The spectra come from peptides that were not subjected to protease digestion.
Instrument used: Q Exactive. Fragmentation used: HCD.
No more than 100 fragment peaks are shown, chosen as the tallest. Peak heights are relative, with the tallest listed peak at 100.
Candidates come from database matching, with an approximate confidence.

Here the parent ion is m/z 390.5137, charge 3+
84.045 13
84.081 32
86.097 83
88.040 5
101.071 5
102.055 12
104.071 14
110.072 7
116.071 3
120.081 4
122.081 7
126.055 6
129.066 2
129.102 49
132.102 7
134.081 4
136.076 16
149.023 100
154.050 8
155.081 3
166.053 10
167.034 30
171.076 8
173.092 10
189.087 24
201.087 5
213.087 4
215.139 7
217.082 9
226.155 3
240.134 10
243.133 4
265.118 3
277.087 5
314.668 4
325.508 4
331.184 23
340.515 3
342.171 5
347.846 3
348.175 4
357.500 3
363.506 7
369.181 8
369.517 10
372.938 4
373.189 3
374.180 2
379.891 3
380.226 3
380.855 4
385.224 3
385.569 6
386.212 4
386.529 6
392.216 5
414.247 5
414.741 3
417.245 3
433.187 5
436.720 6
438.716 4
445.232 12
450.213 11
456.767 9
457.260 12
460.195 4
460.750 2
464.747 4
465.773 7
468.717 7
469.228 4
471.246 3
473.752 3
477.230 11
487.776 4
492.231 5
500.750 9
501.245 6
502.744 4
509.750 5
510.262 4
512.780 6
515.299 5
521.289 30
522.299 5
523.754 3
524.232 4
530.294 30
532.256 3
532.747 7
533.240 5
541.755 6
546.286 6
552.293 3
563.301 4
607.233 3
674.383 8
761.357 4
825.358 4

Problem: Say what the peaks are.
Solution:
- y1, 166.053
- y7, 825.358
- y8^2, 477.230
- y9^2, 541.755
- b2, 217.082
- b3^2, 173.092
- b8^2, 445.232
- b9^2, 502.744
- y7-CH4SO, 761.357
- y8-NH3^2, 468.717
- y9-CH4SO^2, 509.750
- y9-H2O^2, 532.747
- y9-NH3^2, 533.240
- b8-NH3^2, 436.720
- a2, 189.087
- parent-CH4SO^3, 369.181
- internal-LGSR, 414.247
- imm. E-H2O, 84.045
- imm. K-NH3, 84.081
- imm. L/I, 86.097
- imm. D, 88.040
- imm. E, 102.055
- parent-CH4SO^3 13C, 369.517

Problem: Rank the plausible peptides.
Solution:
  SEKMLGSRDM(ox) [0.90]

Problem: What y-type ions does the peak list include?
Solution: y1, y7, y8 and y9.

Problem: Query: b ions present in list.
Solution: b2, b3, b8 and b9.

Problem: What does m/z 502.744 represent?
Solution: At m/z 502.744 the ion is b9^2, which denotes the first 9 residues (SEKMLGSRD), charge 2+.